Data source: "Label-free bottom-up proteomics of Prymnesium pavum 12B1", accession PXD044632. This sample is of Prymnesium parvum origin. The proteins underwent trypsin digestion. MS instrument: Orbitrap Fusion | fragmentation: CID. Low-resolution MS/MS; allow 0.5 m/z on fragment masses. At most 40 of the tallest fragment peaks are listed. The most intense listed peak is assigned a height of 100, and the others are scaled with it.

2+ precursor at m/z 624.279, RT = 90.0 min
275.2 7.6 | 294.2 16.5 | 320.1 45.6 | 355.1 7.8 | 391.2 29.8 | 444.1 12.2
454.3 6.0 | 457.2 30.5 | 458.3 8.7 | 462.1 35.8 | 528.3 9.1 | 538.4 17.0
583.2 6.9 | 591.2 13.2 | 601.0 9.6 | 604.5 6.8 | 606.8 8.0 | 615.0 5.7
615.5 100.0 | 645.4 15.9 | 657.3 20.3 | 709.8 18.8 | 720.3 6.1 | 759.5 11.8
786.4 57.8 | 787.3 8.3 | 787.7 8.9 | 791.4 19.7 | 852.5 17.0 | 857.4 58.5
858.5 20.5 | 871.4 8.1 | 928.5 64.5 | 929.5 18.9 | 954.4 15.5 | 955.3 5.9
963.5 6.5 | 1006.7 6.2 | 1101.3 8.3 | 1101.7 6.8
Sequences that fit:
1) DGFAAEEAYFK (prob. 99%)
Modifications: none; Explained intensity: 79%; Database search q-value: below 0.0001; Measured neutral mass: 1246.543 Da
Marked peaks: 294.2 y2; 320.1 b3; 391.2 b4; 444.1 b5-H2O; 457.2 y3; 458.3 y3+i; 462.1 b5; 528.3 y4; 538.4 y9^2; 591.2 b6; 615.5 parent-H2O^2; 657.3 y5; 720.3 b7; 786.4 y6; 787.3 y6+i; 791.4 b8; 857.4 y7; 858.5 y7+i; 928.5 y8; 929.5 y8+i; 954.4 b9; 955.3 b9+i